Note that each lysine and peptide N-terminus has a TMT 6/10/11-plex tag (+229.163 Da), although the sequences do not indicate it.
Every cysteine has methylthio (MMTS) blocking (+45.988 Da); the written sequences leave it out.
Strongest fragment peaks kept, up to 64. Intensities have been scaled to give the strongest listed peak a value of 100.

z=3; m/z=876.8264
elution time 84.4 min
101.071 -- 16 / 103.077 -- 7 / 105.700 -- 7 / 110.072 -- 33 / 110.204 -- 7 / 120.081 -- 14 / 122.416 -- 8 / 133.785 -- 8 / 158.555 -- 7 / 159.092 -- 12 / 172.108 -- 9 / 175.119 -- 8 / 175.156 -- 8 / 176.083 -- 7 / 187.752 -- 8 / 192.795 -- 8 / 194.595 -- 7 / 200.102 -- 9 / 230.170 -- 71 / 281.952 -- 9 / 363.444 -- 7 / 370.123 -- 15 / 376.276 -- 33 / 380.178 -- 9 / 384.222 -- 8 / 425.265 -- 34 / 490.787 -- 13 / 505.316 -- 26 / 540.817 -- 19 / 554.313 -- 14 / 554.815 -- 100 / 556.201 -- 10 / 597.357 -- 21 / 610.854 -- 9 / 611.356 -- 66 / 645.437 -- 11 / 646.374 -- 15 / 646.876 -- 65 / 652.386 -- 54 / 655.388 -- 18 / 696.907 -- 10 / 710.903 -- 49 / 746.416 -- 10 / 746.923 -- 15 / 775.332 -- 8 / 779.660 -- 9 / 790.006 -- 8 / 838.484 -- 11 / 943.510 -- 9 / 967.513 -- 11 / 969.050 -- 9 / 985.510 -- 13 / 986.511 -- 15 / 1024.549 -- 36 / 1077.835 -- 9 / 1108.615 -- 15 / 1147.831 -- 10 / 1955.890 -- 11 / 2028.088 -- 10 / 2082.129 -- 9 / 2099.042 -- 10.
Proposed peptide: KFDMQLAQALGESVFEK
Probability correct: 0.99
Mods: only the fixed ones | Molecular formula: C111[13C]12H197N24[15N]3O33S | Theoretical neutral mass: 2627.4601 Da | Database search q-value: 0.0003 | Organism: Oryctolagus cuniculus | Neutral mass: 2627.457 Da
Interpreted peaks:
554.815  b5^2+
230.170  tag ion
611.356  b6^2+
646.876  b7^2+
652.386  y3
710.903  b8^2+
1024.549  y7
425.265  b3^2+
376.276  y1
505.316  y2
101.071  imm. Q
1108.615  b5
746.923  b9^2+ isotope
120.081  imm. F
490.787  b4^2+
838.484  y5
746.416  b9^2+
172.108  int(AQ-28)
200.102  int(AQ)
384.222  int(LAQA)

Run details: Taxon: Oryctolagus cuniculus. The study tests whether microflow LC-MS/MS can replace nanoflow LC-MS/MS for deep TMT-based proteomics, applied to rabbit left ventricular myocardium from severe daunorubicin-induced cardiomyopathy. Three daunorubicin-treated and three saline control rabbits were TMT-labelled, pooled, and analysed after 1D or 2D (high-pH fractionation) separation. LV myocardium lysed in SDC/urea, TCEP/MMTS, acetone precipitation, Lys-C/trypsin digestion, TMT 10-plex labelling and pooling, high-pH reversed-phase fractionation, microflow (HALO C18, 1 mm) or nanoflow LC on Q Exactive Plus, positive mode MS2. The sample: strain: New Zealand White; material: left ventricular myocardium; tmt channels: daunorubicin-treated and saline control, 3 animals each. Peptides were produced with trypsin as the protease. Precursors were fragmented using HCD.